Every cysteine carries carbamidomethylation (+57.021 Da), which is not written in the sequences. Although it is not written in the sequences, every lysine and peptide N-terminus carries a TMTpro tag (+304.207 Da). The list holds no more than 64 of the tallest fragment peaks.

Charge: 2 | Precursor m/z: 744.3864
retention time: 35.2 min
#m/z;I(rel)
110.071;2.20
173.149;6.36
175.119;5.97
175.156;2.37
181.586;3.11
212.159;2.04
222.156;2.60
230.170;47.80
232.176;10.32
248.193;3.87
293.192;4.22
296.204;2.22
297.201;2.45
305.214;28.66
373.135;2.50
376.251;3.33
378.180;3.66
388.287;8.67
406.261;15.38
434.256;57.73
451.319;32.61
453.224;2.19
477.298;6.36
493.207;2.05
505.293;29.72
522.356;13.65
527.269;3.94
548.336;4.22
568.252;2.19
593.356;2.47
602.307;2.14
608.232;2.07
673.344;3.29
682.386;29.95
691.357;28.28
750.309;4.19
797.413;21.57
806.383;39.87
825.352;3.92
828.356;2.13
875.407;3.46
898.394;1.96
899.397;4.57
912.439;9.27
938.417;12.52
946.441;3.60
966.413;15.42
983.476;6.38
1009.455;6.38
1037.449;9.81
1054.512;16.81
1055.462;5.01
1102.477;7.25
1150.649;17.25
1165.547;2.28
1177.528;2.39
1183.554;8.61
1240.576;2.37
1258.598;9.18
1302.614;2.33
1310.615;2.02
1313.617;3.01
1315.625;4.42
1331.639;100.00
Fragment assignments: y1 (451.319) | y2 (522.356) | y3 (682.386) | y4 (797.413) | y5 (912.439) | y6 (983.476) | y7 (1054.512) | b1 (434.256) | b2 (505.293) | b4 (691.357) | b5 (806.383) | b6 (966.413) | b7 (1037.449) | b4-H2O (673.344) | a1 (406.261) | a2 (477.298) | a3 (548.336) | a6 (938.417) | a7 (1009.455) | AADD internal (373.135) | intact tag (305.214)
Possible sequences:
1. EAADDCAK - firm
Mods: only the fixed ones | Chemical formula: C49[13C]14H104N12[15N]4O22S | Mass error: -0.0 ppm | Intensity explained: 55%

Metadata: Source organism: Mus musculus. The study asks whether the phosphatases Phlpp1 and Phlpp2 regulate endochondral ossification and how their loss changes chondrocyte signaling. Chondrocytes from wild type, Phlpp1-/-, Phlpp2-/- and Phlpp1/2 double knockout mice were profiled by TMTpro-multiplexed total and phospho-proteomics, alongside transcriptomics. Conditions of this sample: material: chondrocytes; extract: total protein (unenriched); fraction: 01. Enzymatic digestion was performed using trypsin. MS/MS acquired on Orbitrap Fusion Lumos.